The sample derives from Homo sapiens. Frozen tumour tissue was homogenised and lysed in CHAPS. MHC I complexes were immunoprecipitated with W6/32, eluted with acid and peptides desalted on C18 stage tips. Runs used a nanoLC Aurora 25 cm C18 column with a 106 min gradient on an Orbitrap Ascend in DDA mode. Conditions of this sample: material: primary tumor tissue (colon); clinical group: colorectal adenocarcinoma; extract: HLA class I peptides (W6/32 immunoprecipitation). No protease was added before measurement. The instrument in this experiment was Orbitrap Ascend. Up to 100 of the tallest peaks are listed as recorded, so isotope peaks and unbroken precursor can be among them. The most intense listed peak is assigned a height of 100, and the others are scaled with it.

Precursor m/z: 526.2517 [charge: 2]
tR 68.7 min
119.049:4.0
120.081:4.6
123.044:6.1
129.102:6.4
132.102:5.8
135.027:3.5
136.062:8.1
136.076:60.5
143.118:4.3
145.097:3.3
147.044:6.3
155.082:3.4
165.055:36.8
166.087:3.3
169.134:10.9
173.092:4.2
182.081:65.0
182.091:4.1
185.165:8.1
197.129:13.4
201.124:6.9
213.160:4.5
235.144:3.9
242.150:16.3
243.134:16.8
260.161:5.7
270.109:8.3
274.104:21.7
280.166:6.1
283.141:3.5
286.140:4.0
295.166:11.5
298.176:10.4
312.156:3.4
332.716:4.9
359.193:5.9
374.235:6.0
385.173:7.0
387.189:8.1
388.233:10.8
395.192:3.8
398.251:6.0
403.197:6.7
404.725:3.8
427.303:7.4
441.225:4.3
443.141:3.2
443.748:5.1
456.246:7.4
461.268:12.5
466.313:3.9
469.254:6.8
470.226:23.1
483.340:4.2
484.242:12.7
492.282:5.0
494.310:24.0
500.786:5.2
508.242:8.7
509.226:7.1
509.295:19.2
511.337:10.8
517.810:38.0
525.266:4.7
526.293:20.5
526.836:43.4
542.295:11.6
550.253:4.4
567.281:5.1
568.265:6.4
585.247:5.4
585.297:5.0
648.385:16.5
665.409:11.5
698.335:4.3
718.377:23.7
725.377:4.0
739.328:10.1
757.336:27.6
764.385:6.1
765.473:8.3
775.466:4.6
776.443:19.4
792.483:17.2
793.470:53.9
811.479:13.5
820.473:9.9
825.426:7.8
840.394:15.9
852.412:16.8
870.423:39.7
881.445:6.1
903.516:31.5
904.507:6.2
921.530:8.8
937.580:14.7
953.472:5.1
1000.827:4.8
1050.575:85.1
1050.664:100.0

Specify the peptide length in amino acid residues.
Length: 10 residues.

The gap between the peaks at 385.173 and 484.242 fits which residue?
A residue mass of 99.068, that of valine (V), matches the observed gap of 99.069.

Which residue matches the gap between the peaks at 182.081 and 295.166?
Measured gap 113.085 versus residue mass 113.084: a match to leucine or isoleucine (L/I).

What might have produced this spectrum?
ATDPVTGDLY
Estimated probability: 0.99

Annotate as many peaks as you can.
136.08 (Y immonium) | 145.10 (a2) | 155.08 (b2-H2O) | 173.09 (b2) | 182.08 (y1) | 270.11 (b3-H2O) | 274.10 (int TGD) | 280.17 (int PVT-H2O) | 286.14 (int GDL) | 295.17 (y2) | 298.18 (int PVT) | 312.16 (int DPV) | 385.17 (b4) | 387.19 (int TGDL) | 456.25 (a5) | 470.23 (int PVTGD) | 484.24 (b5) | 550.25 (y5-H2O) | 567.28 (b6-H2O) | 568.27 (y5) | 739.33 (b8-H2O) | 757.34 (b8) | 764.39 (y7) | 852.41 (b9-H2O) | 870.42 (b9)
Probably mixed in: QLRLPGQQL/2 at m/z 526.82, with 132.10 (y1) | 242.15 (b2) | 260.16 (y2) | 398.25 (b3) | 511.34 (b4) | 542.30 (y5) | 665.41 (b6) | 793.47 (b7) | 811.48 (y7) | 921.53 (b8)